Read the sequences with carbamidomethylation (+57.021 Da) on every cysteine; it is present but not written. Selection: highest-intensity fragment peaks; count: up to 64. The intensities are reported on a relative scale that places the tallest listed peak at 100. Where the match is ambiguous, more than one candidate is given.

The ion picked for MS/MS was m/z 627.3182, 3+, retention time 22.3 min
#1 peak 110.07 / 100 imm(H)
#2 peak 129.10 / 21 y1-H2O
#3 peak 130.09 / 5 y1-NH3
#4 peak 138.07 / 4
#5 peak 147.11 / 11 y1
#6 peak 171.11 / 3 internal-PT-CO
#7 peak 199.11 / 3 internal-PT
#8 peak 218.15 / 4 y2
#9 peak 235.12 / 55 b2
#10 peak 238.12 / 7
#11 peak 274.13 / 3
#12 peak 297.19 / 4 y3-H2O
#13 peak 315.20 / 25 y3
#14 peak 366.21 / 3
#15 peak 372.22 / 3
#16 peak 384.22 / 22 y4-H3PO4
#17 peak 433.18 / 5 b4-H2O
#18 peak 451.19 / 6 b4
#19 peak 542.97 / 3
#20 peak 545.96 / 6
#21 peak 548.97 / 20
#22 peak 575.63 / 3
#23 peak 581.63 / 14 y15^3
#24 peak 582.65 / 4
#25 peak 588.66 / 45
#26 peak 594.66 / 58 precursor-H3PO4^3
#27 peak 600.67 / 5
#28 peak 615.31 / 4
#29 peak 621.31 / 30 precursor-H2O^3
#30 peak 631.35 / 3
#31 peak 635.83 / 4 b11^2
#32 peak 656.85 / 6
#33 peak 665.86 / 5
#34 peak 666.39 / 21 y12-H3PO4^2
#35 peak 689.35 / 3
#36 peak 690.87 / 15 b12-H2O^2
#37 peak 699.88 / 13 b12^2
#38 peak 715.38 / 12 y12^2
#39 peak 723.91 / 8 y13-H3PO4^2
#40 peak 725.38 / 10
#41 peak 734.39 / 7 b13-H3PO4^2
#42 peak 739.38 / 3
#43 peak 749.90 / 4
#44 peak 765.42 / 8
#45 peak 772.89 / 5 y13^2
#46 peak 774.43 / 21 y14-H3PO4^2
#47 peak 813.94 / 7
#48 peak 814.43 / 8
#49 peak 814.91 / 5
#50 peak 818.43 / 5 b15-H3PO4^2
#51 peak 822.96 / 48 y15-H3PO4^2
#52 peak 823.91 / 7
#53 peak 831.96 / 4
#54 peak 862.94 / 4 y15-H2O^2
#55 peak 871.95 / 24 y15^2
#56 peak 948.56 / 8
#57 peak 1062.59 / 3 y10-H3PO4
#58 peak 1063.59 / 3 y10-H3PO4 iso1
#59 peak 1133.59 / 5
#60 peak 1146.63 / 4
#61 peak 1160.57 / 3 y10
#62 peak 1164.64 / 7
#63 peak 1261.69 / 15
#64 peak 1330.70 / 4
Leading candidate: HPTDIRPPEQVKS[+79.9663]PAK - 0.99
Modified residues: phosphorylation on S13; Formula: C79H131N24O27P; Precursor error: -1.4 ppm; Bond coverage: 10 of 15; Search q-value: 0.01; Protein match: Neurofilament heavy polypeptide (Nefh, P19246); Protein's organism: Mus musculus; Precursor neutral mass: 1878.933 Da

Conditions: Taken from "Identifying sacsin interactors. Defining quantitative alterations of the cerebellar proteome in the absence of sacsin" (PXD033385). Species in the dataset: Homo sapiens and Mus musculus. Experimental condition: strain: C57BL/6; material: cerebellum; genotype: Sacs knockout; extract: whole tissue lysate (8 M urea); method: Orbitrap Exploris 480. Protein digestion was performed with trypsin. The experiment used HCD for fragmentation.